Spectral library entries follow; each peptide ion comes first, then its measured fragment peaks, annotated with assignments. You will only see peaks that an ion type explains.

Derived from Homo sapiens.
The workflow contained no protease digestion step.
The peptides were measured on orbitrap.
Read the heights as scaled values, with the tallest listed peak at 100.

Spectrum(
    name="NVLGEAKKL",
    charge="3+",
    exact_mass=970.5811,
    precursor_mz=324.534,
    mz_values=[72.081, 86.097, 132.102, 186.124, 214.119, 230.168, 260.196, 459.328, 645.391, 758.475],
    intensity_values=[16, 100, 15, 19, 5, 14, 4, 5, 63, 35],
    annotation=["Imm-V", "Imm-L/I", "y1", "a2", "b2", "y4 2+", "y2", "y4", "y6", "y7"]
)
Conf.: confident, 99%

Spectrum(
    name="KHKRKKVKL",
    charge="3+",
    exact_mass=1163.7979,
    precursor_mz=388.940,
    mz_values=[84.081, 86.097, 110.072, 132.102, 249.135, 260.197, 266.161, 382.936, 444.306, 508.847, 678.454, 882.630, 888.588, 899.651, 905.613, 1016.683, 1019.688, 1033.698, 1036.710, 1164.804],
    intensity_values=[58, 17, 5, 7, 2, 3, 2, 3, 1, 3, 3, 1, 6, 15, 36, 10, 11, 17, 100, 81],
    annotation=["Imm-K-NH3", "Imm-L/I", "Imm-H", "y1", "b2-NH3", "y2", "b2", "parent-H2O 3+", "b7-H2O 2+", "b8-NH3 2+", "b5", "y7-NH3", "b7-NH3", "y7", "b7", "b8-NH3", "y8-NH3", "b8", "y8", "parent"]
)
Conf.: confident, 99%